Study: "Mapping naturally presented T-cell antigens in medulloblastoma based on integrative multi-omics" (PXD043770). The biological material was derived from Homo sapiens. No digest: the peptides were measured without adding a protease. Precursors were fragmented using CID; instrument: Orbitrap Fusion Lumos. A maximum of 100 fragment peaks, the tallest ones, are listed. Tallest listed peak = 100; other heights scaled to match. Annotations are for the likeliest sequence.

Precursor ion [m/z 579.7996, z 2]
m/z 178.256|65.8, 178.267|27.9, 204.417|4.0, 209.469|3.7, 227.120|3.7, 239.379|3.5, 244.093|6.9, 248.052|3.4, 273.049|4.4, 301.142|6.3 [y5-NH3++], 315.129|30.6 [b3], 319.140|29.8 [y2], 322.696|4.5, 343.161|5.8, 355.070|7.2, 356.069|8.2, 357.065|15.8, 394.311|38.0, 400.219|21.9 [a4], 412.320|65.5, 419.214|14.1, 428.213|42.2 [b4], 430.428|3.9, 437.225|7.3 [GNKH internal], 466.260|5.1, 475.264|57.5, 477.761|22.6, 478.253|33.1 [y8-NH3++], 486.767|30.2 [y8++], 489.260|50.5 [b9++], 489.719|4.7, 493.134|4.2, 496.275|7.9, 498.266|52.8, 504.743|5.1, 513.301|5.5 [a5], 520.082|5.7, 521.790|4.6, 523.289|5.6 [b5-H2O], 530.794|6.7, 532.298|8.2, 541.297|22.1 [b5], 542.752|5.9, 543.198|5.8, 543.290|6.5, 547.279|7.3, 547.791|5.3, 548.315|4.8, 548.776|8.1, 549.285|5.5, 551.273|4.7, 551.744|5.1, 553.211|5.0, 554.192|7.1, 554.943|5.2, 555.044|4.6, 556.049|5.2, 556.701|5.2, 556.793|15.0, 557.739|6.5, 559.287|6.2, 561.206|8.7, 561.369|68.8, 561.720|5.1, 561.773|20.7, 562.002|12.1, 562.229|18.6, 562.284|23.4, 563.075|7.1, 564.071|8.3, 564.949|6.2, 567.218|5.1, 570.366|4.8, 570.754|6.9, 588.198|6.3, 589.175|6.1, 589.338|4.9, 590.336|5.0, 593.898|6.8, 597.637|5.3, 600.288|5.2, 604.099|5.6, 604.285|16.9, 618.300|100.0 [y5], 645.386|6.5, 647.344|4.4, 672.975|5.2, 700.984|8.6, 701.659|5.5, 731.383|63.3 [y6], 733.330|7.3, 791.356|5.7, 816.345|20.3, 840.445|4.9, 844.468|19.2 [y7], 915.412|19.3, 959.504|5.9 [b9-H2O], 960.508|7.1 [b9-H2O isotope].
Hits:
#1 GEQLIGNKHY (confidence 0.99)
Elemental formula: C51H79N15O16; Protein match: Guanine nucleotide exchange factor DBS (MCF2L, O15068); Residues: 415-424; Taxon: Homo sapiens; Precursor neutral mass: 1157.585 Da; Order not fixed by the main ion series: G1-E2, G6-K8